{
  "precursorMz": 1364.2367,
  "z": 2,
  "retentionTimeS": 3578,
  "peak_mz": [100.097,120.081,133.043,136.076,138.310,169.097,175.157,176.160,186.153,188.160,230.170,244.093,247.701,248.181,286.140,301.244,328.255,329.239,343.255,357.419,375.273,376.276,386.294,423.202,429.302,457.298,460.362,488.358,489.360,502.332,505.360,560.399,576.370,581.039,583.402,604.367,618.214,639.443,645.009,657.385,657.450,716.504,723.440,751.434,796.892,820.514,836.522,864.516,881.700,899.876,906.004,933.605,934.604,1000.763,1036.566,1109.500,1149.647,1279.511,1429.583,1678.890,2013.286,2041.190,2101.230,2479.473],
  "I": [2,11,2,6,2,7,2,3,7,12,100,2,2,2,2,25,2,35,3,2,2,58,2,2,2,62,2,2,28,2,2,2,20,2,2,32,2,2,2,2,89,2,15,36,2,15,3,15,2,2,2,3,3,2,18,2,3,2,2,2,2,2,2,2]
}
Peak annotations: y1 = 376.276, y2 = 489.360, y3 = 560.399, y4 = 657.450, y5 = 820.514, y6 = 933.605, b1 = 329.239, b2 = 457.298, b3 = 604.367, b4 = 751.434, b5 = 864.516, b7 = 1036.566, b8 = 1149.647, y4-H2O = 639.443, a1 = 301.244, a2 = 429.302, a3 = 576.370, a4 = 723.440, a5 = 836.522, internal PA = 169.097, internal QD = 244.093, internal IGD = 286.140, internal QFF = 423.202, imm. F = 120.081, imm. C(cam) = 133.043, imm. Y = 136.076, tag ion = 230.170, y6 13C = 934.604
Assignment: (+229.16)-VQFFIGDLC(+57.02)NQQDLYPALK(+229.16)
Assignment confidence: 0.99
Mods: a TMT 6/10/11-plex tag on the N-terminus, carbamidomethylation on C9 and a TMT 6/10/11-plex tag on K19
Monoisotopic mass: 2726.4508 Da
Precursor error: +3.0 ppm
Intensity explained: 87%
Bonds covered: 13 of 18
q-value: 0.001
Protein match: Sterol-4-alpha-carboxylate 3-dehydrogenase, decarboxylating (Nsdhl, Q9R1J0)
Protein positions: 67-85
Species: Mus musculus
Observed mass: 2726.459 Da
Residues whose order the peaks leave open: G6-D7, C9-D13

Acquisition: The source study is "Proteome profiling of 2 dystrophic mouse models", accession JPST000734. The sample comes from Mus musculus. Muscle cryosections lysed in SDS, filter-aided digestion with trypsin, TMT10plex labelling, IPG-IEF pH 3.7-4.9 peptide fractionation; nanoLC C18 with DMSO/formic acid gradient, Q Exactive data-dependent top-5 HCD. Digestion: trypsin. Instrument: Q Exactive (fragmentation by HCD).